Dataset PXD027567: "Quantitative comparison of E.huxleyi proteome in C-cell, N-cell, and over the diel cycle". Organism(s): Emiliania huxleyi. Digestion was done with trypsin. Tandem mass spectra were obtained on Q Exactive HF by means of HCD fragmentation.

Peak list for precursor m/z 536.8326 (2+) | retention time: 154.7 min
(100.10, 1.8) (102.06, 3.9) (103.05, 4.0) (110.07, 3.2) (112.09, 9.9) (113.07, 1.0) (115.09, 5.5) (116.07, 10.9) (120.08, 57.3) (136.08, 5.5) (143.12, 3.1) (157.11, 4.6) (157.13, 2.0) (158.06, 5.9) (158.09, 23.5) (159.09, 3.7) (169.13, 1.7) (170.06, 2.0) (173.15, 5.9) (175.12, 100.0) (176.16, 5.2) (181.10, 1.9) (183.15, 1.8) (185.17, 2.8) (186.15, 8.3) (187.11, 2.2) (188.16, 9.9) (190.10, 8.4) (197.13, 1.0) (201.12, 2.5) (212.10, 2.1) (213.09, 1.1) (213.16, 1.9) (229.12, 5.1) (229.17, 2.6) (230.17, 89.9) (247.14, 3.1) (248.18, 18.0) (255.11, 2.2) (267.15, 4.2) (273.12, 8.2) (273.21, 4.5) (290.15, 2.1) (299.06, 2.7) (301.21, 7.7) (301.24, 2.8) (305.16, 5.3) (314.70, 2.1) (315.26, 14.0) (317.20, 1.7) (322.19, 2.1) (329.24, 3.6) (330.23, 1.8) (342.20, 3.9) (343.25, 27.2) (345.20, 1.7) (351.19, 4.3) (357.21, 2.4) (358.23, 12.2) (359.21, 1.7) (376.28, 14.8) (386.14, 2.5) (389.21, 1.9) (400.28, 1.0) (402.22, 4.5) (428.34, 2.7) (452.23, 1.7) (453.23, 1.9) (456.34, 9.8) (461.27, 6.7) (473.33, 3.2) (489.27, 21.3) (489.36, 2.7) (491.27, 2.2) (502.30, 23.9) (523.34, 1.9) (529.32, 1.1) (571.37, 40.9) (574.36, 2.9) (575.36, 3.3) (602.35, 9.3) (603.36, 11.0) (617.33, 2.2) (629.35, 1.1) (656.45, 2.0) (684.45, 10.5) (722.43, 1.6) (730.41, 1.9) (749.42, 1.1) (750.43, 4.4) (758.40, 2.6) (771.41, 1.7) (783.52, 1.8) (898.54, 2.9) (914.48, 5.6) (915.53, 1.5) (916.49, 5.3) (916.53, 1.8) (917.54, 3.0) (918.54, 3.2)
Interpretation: [+229.1629]-LIDLVDR, probability 99%
Monoisotopic mass: 1071.6491 Da; Precursor error: +1.4 ppm; Intensity explained: 50%; Backbone bonds with an ion: 6 of 6; Precursor neutral mass: 1071.651 Da; Stretches of unproven order: none
Ions assigned: y1 175.12, whole tag 230.17, b3 571.37, b1 343.25, y4 502.30, y1-NH3 158.09, a1 315.26, b4 684.45, Imm-R-NH3 112.09, b2 456.34, y2-NH3 273.12, y1-H2O 157.11, IDL internal 342.20, b6 898.54, a2 428.34, y5 617.33, y2 290.15, a4 656.45, y6 730.41, y3 389.21, b5 783.52